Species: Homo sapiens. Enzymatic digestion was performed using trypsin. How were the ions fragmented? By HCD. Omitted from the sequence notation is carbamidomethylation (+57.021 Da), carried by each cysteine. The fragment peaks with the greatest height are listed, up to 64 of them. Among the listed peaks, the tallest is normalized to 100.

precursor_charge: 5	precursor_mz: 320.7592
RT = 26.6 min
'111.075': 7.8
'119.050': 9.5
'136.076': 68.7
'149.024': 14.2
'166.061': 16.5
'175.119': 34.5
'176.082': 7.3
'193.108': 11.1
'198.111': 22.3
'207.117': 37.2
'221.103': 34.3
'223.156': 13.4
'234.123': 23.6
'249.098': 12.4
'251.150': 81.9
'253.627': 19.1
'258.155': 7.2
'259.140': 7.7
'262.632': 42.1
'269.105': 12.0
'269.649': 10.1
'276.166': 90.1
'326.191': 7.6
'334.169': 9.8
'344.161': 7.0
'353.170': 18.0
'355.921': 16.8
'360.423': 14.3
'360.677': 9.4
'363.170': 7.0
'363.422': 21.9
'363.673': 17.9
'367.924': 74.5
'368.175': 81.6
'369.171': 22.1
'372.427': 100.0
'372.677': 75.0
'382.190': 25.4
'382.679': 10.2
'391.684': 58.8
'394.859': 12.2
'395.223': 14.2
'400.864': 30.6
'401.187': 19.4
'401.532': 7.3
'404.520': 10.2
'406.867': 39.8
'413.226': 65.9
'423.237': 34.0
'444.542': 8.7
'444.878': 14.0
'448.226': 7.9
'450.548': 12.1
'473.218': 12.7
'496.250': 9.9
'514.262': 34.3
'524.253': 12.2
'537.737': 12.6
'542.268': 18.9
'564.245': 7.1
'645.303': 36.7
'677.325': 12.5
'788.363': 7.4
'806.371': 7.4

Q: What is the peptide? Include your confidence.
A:
- LHMLREDYEHTR 99%

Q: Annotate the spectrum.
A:
* 175.119 = y1+
* 276.166 = y2+
* 413.226 = y3+
* 207.117 = y3++
* 542.268 = y4+
* 353.170 = y5++
* 369.171 = y8+++
* 406.867 = y9+++
* 450.548 = y10+++
* 251.150 = b2+
* 382.190 = b3+
* 326.191 = b5++
* 448.226 = b7++
* 258.155 = y2-H2O+
* 259.140 = y2-NH3+
* 198.111 = y3-H2O++
* 524.253 = y4-H2O+
* 262.632 = y4-H2O++
* 344.161 = y5-H2O++
* 223.156 = a2+
* 269.105 = internal HM
* 514.262 = internal LRED
* 564.245 = internal REDY
* 136.076 = imm Y

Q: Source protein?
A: Autism susceptibility gene 2 protein (AUTS2, Q8WXX7), residues 1155 to 1166.

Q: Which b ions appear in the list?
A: b2, b3, b5 and b7.

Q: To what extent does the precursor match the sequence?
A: A theoretical m/z of 320.7597 puts the error at -1.7 ppm.